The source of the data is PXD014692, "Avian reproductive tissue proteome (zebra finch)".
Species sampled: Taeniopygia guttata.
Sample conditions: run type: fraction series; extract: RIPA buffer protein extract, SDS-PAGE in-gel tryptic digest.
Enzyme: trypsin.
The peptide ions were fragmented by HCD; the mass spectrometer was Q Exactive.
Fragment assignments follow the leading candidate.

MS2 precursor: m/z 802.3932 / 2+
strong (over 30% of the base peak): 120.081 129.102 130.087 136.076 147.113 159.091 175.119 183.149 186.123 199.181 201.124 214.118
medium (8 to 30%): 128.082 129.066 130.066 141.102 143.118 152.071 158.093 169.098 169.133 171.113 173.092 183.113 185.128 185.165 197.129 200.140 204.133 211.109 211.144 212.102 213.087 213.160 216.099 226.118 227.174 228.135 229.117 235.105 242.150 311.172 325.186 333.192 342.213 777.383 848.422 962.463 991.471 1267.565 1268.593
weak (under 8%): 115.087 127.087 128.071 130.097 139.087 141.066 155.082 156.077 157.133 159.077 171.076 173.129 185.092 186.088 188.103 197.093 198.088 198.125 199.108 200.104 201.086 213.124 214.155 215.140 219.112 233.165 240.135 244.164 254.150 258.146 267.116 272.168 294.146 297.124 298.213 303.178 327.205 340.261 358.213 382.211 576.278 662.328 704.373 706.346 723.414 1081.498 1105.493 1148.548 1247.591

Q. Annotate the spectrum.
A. 175.119 y1, 272.168 y2, 706.346 y6, 777.383 y7, 848.422 y8, 962.463 y9, 1148.548 y10, 229.117 b2, 158.093 y1-NH3, 211.109 b2-H2O, 201.124 a2, 120.081 imm. F, 159.091 imm. W

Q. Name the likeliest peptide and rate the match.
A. EVLNWNAASEAFPR, probability 99%

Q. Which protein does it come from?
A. Tubulin-specific chaperone D (A0A674H2S0), residues 859 to 872 (other genes whose proteins hold it: 6).

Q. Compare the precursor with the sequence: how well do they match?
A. The error is -4.5 ppm relative to the theoretical m/z of 802.3968.